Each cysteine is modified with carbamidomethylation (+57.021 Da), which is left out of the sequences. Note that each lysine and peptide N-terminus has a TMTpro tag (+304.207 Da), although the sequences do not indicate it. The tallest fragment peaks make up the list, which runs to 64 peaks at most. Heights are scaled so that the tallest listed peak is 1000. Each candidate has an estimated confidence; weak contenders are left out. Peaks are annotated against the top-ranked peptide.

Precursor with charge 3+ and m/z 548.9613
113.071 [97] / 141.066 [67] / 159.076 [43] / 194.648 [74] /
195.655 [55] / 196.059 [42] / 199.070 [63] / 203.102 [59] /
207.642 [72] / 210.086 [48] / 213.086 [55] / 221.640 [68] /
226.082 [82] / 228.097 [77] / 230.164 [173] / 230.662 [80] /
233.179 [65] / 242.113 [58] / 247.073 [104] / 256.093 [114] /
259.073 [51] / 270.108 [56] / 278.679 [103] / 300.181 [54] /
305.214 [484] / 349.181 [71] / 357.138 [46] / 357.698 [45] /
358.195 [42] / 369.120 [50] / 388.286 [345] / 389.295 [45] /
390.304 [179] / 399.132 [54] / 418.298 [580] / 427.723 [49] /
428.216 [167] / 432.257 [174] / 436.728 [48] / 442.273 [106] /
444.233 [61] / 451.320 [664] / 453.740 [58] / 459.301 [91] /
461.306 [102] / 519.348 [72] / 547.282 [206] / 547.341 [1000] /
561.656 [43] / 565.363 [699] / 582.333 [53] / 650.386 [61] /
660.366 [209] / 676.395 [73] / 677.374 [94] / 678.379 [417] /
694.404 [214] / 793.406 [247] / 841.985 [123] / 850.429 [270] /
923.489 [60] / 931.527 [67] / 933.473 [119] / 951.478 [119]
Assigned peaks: 141.066: internal-GT-H2O | 159.076: internal-GT | 247.073: internal-MD | 305.214: whole tag | 390.304: a1 | 418.298: b1 | 451.320: y1 | 519.348: a2 | 547.341: b2 | 565.363: y2 | 650.386: a3 | 660.366: b3-H2O | 676.395: y3-H2O | 677.374: y3-NH3 | 678.379: b3 | 694.404: y3 | 793.406: b4 | 850.429: b5 | 933.473: b6-H2O | 951.478: b6
Candidate: IEMDGTENK (99%)
Elemental formula: C57[13C]14H119N13[15N]4O24S; Mass error: -3.9 ppm; Explained intensity: 61%; Cleavages seen: 8 of 8; Species: Homo sapiens; Stretches of unproven order: none

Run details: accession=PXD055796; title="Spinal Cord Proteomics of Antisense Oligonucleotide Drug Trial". Species: Homo sapiens. Post-mortem spinal cord tissue from C9orf72 ALS patients treated with the antisense oligonucleotide BIIB078, untreated C9orf72 ALS cases and controls was profiled by global proteomics to assess target engagement and proteome changes. Samples were TMT-multiplexed in two batches, each fractionated offline by high-pH reversed-phase chromatography. Sample conditions: run type: fraction series; material: spinal cord tissue; extract: high-pH reversed-phase peptide fraction; fraction: 60. The proteins had been digested by trypsin. Recorded with HCD fragmentation (instrument: Orbitrap Astral).